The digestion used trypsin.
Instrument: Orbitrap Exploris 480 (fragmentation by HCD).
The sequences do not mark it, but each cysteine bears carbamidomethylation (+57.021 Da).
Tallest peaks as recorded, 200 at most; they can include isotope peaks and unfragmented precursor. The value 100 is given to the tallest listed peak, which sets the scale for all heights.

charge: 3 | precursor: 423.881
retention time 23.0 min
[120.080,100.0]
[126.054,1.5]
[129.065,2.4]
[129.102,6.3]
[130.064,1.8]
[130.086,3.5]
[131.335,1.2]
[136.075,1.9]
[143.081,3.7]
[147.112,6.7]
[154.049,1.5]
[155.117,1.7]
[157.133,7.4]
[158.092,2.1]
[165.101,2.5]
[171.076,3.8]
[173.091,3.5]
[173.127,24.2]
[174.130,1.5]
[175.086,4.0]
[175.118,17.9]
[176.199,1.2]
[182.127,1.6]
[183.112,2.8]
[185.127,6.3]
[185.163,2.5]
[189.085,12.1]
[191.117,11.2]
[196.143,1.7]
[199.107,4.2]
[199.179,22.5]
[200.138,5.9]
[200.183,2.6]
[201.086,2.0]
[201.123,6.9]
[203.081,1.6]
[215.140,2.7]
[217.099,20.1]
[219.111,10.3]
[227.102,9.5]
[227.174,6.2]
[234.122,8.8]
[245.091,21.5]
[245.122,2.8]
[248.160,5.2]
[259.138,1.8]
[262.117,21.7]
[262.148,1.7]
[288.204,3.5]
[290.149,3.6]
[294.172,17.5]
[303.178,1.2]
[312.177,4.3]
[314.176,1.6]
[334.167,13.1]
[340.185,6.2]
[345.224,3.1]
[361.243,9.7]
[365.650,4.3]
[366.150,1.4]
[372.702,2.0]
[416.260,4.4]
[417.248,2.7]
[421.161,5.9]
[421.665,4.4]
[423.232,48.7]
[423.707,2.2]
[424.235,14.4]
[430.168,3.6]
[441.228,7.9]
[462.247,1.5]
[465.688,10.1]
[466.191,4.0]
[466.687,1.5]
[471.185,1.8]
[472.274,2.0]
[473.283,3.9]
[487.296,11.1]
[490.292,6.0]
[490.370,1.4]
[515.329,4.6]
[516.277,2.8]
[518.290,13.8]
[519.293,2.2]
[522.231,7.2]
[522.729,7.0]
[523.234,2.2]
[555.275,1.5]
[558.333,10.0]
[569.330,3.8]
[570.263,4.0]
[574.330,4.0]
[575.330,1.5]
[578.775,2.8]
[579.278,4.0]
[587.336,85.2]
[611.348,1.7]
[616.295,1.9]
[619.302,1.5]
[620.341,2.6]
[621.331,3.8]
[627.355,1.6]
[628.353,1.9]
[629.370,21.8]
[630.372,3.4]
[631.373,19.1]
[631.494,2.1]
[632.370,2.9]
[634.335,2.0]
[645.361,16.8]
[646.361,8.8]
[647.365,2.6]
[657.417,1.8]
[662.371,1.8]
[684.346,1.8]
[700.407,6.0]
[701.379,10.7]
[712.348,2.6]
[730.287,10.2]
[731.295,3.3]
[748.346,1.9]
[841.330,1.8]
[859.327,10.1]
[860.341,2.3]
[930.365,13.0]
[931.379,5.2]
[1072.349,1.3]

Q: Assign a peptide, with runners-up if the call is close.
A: ILLAECEEHR - 99%

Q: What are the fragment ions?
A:
m/z 175.118: y1
m/z 312.177: y2
m/z 441.228: y3
m/z 570.263: y4
m/z 730.287: y5
m/z 365.650: y5++
m/z 859.327: y6
m/z 430.168: y6++
m/z 930.365: y7
m/z 465.688: y7++
m/z 522.231: y8++
m/z 578.775: y9++
m/z 227.174: b2
m/z 158.092: y1-NH3
m/z 841.330: y6-H2O
m/z 421.161: y6-H2O++
m/z 199.179: a2
m/z 200.183: a2 isotope
m/z 366.150: y5++ isotope
m/z 421.665: y6-H2O++ isotope
m/z 466.191: y7++ isotope
m/z 522.729: y8++ isotope
m/z 523.234: y8++ 2nd isotope
m/z 579.278: y9++ isotope
m/z 731.295: y5 isotope

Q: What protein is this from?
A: Probable small nuclear ribonucleoprotein-associated protein B (snr-2, P91918), residues 40 to 49.

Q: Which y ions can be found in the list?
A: y1, y2, y3, y4, y5, y6, y7, y8 and y9.

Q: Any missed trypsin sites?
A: No.

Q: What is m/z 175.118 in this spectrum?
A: m/z 175.118 is assigned as y1, that is, the last residue (R), charge 1+.